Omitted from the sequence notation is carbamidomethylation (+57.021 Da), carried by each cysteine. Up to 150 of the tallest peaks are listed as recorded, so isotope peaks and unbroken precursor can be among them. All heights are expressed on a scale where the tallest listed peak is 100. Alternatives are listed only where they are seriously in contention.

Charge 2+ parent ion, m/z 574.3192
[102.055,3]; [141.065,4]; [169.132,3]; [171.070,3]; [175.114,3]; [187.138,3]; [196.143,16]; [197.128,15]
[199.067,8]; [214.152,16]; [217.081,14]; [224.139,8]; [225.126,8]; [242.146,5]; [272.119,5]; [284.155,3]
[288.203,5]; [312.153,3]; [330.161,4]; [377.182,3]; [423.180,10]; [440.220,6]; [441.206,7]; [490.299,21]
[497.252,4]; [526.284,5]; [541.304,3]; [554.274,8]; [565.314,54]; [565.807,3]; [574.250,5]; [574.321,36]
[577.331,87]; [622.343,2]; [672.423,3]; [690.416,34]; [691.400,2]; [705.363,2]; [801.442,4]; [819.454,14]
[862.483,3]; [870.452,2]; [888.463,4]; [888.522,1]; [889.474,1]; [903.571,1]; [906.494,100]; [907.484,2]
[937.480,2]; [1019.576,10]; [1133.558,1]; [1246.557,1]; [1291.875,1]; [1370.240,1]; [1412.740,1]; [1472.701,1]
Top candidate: QLSEISTTLR
Estimated probability: 0.99
Competing matches: none
Modified residues: none; Chemical formula: C48H86N14O18; Theoretical neutral mass: 1146.6245 Da; Mass error: -0.5 ppm; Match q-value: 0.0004; Precursor neutral mass: 1146.624 Da; Stretches of unproven order: L9-R10
Annotated peaks: 102.055 [immonium E], 214.152 [a2], 217.081 [internal SE], 224.139 [b2-H2O], 225.126 [b2-NH3], 288.203 [y2], 312.153 [b3-NH3], 440.220 [b4-H2O], 490.299 [y4], 565.314 [prec-H2O++], 565.807 [prec-NH3++], 574.321 [prec++], 577.331 [y5], 690.416 [y6], 801.442 [y7-H2O], 819.454 [y7], 906.494 [y8], 1019.576 [y9]

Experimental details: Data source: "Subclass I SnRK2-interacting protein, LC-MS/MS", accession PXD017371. Source species: Arabidopsis thaliana. Sample conditions: material: seedlings, GFP immunoprecipitate; extract: anti-GFP co-immunoprecipitation. The peptides come from proteins digested with trypsin. Mass spectrometer used: TripleTOF 5600.